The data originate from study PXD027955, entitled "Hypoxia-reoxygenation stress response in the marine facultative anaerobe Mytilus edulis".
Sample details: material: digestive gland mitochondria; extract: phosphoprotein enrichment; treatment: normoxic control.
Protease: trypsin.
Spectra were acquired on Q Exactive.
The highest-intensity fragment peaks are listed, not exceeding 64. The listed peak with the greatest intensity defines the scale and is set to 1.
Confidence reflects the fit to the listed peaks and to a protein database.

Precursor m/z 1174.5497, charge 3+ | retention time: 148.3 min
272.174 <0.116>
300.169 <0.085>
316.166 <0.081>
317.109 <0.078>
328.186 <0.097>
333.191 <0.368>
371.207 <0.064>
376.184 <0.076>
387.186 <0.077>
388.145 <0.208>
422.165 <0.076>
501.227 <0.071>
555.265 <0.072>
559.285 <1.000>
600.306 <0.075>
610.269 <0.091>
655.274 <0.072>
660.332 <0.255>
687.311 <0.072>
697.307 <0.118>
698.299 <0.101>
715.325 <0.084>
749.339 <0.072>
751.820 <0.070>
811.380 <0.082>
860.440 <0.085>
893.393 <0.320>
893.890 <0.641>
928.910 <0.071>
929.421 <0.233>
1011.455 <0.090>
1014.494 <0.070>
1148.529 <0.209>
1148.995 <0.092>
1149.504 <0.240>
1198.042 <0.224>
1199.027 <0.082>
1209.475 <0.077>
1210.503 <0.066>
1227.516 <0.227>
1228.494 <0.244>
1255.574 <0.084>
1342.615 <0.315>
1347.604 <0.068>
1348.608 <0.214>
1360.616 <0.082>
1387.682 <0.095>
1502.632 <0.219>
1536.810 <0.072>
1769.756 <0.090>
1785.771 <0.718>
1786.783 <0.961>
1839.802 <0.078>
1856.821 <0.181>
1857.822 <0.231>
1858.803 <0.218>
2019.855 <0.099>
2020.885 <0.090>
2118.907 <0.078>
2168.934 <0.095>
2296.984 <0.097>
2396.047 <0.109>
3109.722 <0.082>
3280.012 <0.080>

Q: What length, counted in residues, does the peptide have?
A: The peptide has 29 residues.

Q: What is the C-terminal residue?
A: K = lysine.

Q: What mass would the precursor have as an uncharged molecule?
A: It is 3520.627 Da, since (m/z − 1.00728) × 3 gives that value.

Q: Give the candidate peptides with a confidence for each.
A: EVVNSDALWIVEFYAPWC[Carbamidomethyl]GHC[Carbamidomethyl]QSLTPEWK
Reliability: secure
Next best: none found

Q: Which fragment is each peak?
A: 272.174 -> LW-CO internal; 300.169 -> LW internal; 316.166 -> y2-NH3; 317.109 -> NSD internal; 328.186 -> b3; 333.191 -> y2; 371.207 -> ALW internal; 376.184 -> VEF internal; 387.186 -> SDAL internal; 388.145 -> NSDA internal; 559.285 -> y4; 660.332 -> y5; 697.307 -> b7-H2O; 698.299 -> b7-NH3; 715.325 -> b7; 751.820 -> y12(2+); 811.380 -> b8-NH3; 860.440 -> y7; 893.393 -> y14(2+); 893.890 -> y14(2+) M+1; 928.910 -> y15(2+); 1014.494 -> b9; 1148.529 -> y9; 1198.042 -> y19(2+); 1342.615 -> y11; 1347.604 -> y21(2+); 1502.632 -> y12; 1785.771 -> y14; 1786.783 -> y14 M+1; 1839.802 -> y15-NH3; 1856.821 -> y15; 1857.822 -> y15 M+1; 2019.855 -> y16

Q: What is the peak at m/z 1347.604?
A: m/z 1347.604: y21(2+), the last 21 residues (WIVEFYAPWCGHCQSLTPEWK), charge 2+.

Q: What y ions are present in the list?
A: y2, y4, y5, y7, y9, y11, y12, y14, y15, y16, y19 and y21.